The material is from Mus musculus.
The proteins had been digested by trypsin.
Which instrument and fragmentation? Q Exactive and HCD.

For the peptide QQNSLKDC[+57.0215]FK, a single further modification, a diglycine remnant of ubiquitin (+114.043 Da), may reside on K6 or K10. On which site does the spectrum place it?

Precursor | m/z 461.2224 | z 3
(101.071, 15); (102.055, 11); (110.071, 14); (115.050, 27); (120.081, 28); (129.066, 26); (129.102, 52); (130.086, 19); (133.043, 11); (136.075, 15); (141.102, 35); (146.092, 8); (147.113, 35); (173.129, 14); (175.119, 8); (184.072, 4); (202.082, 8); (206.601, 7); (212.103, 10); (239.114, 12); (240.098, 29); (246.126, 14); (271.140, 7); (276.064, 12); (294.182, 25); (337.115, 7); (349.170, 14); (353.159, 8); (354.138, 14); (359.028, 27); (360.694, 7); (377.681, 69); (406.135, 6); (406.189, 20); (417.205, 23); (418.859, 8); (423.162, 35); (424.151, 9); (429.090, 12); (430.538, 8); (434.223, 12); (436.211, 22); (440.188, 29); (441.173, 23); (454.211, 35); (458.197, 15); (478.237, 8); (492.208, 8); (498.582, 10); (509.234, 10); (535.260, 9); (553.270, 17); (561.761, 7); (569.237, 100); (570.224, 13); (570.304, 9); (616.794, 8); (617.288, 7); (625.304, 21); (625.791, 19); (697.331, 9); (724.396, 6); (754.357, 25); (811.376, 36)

Localization to K6 is in line with y1 at 147.113, y3 at 454.211 and y4 at 569.237; localization to K10 is not. K6 is the modified position, so the peptide reads QQNSLK[+114.0429]DC[+57.0215]FK.

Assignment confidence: very high, 99%
Peak assignments: 569.237 is y4, 129.102 is y1-H2O, 811.376 is y5, 147.113 is y1, 454.211 is y3, 440.188 is b4-H2O, 240.098 is b2-NH3, 120.081 is F immonium, 294.182 is y2, 441.173 is b4-NH3, 406.189 is y5^2+, 130.086 is y1-NH3, 553.270 is b5-H2O, 101.071 is a1, 458.197 is b4, 354.138 is b3-NH3, 239.114 is b2-H2O, 133.043 is C(cam) immonium, 353.159 is b3-H2O